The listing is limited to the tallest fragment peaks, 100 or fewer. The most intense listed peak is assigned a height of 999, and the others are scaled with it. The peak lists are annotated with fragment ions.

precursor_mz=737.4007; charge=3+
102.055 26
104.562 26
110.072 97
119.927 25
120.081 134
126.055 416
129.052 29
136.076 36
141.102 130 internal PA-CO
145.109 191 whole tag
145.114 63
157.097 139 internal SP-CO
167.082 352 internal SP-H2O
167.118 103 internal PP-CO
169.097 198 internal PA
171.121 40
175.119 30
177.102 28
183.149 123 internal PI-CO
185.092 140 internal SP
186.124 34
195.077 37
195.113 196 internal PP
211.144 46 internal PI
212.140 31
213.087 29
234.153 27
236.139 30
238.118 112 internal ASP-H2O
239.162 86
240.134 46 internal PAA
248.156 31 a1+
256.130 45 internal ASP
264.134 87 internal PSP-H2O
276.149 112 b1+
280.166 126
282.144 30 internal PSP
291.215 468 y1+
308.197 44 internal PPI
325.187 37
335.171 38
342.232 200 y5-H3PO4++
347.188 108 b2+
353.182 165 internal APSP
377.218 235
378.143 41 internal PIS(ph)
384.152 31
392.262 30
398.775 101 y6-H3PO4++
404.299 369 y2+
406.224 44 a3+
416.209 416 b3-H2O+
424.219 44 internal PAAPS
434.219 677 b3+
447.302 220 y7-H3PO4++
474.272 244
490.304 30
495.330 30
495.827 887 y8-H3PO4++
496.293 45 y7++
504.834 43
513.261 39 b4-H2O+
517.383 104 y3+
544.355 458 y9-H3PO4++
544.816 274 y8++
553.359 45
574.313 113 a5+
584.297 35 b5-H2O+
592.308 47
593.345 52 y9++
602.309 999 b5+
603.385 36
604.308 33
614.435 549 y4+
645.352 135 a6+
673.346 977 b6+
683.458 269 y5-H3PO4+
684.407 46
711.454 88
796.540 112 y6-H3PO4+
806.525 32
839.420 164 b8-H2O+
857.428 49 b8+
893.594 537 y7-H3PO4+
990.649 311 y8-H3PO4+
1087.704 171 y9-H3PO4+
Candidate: (itraq4)-MASPAAPSPAPPPIS(ph)PIIK(itraq4), probability 0.99
Mods: an iTRAQ 4-plex tag on the N-terminus, phosphorylation on S15 and an iTRAQ 4-plex tag on K19
Formula: C93[13C]6H165N22[15N]2O28PS
Theoretical neutral mass: 2209.1825 Da
Matched intensity: 82%
Bond coverage: 13 of 18
Protein match: Cdc42 effector protein 1 (Cdc42ep1, Q91W92)
Location: 99-117
Protein's organism: Mus musculus

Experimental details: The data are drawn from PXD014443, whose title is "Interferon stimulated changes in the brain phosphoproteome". organism=Mus musculus. Sample conditions: material: primary astrocytes; extract: singly phosphorylated peptides; fraction: 2. The proteins had been digested by trypsin. Instrument used: Q Exactive.